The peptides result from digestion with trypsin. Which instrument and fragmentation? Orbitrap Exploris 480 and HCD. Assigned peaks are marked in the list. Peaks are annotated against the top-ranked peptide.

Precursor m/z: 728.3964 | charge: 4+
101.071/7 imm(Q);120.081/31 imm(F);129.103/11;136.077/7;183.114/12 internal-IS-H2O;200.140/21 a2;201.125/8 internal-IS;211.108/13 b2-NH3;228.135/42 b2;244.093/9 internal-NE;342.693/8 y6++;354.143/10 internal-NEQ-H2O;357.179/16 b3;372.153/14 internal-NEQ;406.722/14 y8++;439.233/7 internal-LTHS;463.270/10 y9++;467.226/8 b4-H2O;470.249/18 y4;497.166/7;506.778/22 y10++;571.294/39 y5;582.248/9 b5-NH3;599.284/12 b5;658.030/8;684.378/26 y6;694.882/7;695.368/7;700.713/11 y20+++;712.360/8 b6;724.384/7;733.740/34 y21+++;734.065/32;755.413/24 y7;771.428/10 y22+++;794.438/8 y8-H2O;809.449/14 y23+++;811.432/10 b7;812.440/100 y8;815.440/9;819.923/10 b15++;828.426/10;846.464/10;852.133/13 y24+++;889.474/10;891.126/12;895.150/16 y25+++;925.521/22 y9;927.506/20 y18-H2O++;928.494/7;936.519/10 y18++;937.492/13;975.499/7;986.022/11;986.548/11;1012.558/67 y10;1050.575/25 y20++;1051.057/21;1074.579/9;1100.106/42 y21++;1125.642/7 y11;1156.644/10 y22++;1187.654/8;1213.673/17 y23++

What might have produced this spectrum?
- INEQNIVEVARTGVDFISLGALTHSAR | near certain, 99%

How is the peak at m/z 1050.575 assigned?
The peak at m/z 1050.575 is assigned to y20++, which represents the last 20 residues (EVARTGVDFISLGALTHSAR), charge 2+.